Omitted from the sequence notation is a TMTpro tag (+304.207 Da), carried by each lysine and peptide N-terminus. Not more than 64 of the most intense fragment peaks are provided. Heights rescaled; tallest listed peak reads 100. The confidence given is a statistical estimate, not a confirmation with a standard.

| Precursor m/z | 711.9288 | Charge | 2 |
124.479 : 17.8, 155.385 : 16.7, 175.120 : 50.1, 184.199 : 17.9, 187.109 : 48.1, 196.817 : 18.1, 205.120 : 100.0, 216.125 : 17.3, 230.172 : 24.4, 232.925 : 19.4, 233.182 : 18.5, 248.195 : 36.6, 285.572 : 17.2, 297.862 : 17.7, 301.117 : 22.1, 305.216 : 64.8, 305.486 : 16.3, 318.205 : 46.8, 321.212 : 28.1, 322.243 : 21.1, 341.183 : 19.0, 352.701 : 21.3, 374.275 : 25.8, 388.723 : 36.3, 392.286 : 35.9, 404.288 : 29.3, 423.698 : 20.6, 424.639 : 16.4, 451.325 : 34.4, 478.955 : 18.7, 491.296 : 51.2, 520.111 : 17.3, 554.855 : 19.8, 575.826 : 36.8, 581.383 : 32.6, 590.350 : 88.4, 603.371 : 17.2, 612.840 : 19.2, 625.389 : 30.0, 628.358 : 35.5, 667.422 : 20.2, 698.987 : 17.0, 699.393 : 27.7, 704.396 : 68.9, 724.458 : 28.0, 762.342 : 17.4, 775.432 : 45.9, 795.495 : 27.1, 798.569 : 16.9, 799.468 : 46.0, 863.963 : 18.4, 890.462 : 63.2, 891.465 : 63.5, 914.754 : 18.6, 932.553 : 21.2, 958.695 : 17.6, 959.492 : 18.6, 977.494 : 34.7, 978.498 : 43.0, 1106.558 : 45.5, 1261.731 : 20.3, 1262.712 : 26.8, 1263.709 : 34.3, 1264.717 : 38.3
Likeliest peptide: WHAVSSK 90%
Calculated monoisotopic mass: 1421.8276 Da
Precursor mass error: +10.8 ppm
Intensity explained: 16%
Cleavages seen: 5 of 6
Protein match: Microtubule-actin cross-linking factor 1, isoforms 6/7 (Macf1, Q69ZZ9)
Position in protein: 2342-2348
Taxon: Mus musculus
Observed mass: 1421.843 Da
Residues whose order the peaks leave open: none
Explained peaks: y(1) 451.325; y(3) 625.389; y(4) 724.458; y(5) 795.495; y(6) 932.553; b(1) 491.296; b(2) 628.358; b(3) 699.393; tag ion 305.216

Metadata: Species of origin: Mus musculus. Experimental condition: run type: fraction series; material: hippocampus; fraction: 14. The proteins underwent trypsin digestion. Recorded with HCD fragmentation (instrument: Orbitrap Exploris 480).